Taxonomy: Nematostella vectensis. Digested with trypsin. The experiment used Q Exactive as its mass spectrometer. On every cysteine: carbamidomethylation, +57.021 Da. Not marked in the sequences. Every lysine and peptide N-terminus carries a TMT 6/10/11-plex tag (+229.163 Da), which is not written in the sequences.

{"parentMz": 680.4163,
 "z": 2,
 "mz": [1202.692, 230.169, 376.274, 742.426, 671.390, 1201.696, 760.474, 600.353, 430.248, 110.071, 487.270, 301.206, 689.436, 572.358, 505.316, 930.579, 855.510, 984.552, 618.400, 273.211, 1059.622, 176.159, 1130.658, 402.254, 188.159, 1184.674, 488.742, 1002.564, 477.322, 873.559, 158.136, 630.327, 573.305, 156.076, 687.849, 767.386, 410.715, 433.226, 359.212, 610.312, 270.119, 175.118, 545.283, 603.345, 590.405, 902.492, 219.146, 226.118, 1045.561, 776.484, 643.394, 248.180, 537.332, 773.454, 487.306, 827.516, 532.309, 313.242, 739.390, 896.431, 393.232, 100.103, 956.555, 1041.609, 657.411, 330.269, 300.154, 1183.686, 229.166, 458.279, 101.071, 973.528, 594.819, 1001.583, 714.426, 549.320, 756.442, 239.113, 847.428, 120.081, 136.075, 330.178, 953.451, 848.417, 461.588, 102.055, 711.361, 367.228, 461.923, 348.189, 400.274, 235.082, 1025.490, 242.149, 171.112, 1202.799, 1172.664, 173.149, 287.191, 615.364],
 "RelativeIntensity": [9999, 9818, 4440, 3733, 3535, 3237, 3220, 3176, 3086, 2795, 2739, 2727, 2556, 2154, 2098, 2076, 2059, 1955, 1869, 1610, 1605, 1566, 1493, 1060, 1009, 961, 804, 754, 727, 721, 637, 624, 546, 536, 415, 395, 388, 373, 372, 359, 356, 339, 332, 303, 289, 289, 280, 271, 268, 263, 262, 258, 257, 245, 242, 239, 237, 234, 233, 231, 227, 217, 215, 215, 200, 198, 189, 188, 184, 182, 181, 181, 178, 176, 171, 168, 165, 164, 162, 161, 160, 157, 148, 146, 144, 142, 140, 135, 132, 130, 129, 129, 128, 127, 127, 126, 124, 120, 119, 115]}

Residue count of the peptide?
A total of 9 residues.

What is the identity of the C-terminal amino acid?
Lysine, K.

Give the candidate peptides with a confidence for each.
AEGIAALEK
Match probability: 99%

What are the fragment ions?
102.055 (imm(E)) | 171.112 (int(GI)) | 230.169 (tag ion) | 242.149 (int(GIA)) | 273.211 (a1) | 300.154 (int(EGI)) | 301.206 (b1) | 376.274 (y1) | 402.254 (a2) | 430.248 (b2) | 487.270 (b3) | 487.306 (y2-H2O) | 505.316 (y2) | 572.358 (a4) | 600.353 (b4) | 618.400 (y3) | 643.394 (a5) | 671.390 (b5) | 689.436 (y4) | 742.426 (b6) | 760.474 (y5) | 827.516 (a7) | 855.510 (b7) | 873.559 (y6) | 930.579 (y7) | 956.555 (a8) | 984.552 (b8) | 1041.609 (y8-H2O) | 1059.622 (y8)